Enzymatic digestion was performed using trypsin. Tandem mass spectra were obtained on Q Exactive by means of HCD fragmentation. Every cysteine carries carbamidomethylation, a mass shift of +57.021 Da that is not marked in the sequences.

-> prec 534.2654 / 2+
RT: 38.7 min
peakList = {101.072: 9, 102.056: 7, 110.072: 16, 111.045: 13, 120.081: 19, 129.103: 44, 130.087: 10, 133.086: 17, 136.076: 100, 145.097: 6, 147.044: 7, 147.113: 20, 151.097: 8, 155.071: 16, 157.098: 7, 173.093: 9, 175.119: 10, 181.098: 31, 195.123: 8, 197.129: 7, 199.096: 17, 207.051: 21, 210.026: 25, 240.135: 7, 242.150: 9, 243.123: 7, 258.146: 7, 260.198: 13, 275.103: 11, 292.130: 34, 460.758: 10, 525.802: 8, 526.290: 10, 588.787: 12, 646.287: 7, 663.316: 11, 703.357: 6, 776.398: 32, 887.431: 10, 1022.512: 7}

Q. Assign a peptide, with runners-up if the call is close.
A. YQIQCDLK
Posterior probability: 98%

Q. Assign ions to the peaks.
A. 136.076 [Imm-Y]; 129.103 [y1-H2O]; 292.130 [b2]; 776.398 [y6]; 147.113 [y1]; 260.198 [y2]; 663.316 [y5]; 275.103 [b2-NH3]; 887.431 [y7-NH3]; 130.087 [y1-NH3]; 101.072 [Imm-Q]; 646.287 [y5-NH3]

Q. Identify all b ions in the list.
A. b2.